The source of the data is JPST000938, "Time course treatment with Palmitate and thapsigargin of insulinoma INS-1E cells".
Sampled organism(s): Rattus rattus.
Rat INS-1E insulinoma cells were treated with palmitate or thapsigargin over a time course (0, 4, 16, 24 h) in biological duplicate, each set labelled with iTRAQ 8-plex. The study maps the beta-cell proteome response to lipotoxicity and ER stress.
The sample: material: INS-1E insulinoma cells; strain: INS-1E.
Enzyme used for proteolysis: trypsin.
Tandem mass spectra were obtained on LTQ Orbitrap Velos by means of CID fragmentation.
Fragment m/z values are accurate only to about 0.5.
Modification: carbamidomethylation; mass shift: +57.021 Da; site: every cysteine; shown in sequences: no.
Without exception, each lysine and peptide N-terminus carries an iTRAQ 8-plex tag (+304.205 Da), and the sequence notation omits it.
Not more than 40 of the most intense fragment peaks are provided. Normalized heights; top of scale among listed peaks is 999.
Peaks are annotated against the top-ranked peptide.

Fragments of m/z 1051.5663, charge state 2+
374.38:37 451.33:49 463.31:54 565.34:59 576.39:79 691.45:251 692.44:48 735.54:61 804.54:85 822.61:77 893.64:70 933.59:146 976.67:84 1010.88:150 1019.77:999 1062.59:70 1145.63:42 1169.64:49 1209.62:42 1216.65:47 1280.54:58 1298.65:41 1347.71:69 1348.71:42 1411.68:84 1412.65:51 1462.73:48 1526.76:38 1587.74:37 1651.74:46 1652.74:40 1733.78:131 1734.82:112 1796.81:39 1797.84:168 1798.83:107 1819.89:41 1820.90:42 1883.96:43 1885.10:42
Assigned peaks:
m/z 451.33: y1+ +K
m/z 565.34: y2+ +N
m/z 735.54: y4+ +GL
m/z 822.61: y5+ +S
m/z 893.64: y6+ +A
m/z 1169.64: y8+ +EM[+15.9949]
m/z 1298.65: y9+ +E
m/z 1411.68: y10+ +L
m/z 1526.76: y11+ +D
m/z 463.31: b2+ +SA
m/z 576.39: b3+ +I
m/z 691.45: b4+ +D
m/z 804.54: b5+ +L
m/z 933.59: b6+ +E
m/z 1062.59: b7+ +E
m/z 1209.62: b8+ +M[+15.9949]
m/z 1651.74: b13+
m/z 692.44: b4+ isotope
m/z 1412.65: y10+ isotope
m/z 1652.74: b13+ isotope
Hits:
#1 SAIDLEEM[+15.9949]ASGLNK, probability 99%
Calculated mass: 2101.1186 Da; Error: -0.3 ppm; Precursor neutral mass: 2101.118 Da; Stretches of unproven order: S1-A2, G11-L12